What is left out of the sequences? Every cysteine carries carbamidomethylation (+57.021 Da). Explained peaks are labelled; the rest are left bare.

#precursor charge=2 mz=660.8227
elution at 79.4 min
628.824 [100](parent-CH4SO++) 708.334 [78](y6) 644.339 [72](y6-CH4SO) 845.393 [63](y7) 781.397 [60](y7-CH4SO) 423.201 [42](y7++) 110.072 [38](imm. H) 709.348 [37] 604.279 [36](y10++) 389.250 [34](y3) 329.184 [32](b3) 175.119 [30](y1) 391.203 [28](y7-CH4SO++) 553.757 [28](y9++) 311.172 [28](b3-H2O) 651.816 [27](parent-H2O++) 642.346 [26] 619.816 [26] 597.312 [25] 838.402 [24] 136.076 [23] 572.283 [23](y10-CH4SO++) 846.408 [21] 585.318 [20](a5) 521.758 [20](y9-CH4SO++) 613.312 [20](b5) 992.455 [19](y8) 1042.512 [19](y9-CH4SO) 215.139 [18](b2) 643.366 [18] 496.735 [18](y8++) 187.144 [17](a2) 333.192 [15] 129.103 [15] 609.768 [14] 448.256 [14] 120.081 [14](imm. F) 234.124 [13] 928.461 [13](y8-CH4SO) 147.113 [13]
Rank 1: LTNFHGM(ox)DLTR
Estimated confidence: confident, 99%
PTMs: oxidation on M7; Elemental formula: C56H89N17O18S; Error: +1.2 ppm; Intensity explained: 76%; Backbone bonds with an ion: 7 of 10; Observed mass: 1319.631 Da; Order taken from the database: G6-D8, L9-T10

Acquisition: Recorded for this sample: organism: Gallus gallus; fraction: high-pH fraction 7. Protease: trypsin. The measurements used Q Exactive as the mass spectrometer and HCD for fragmentation.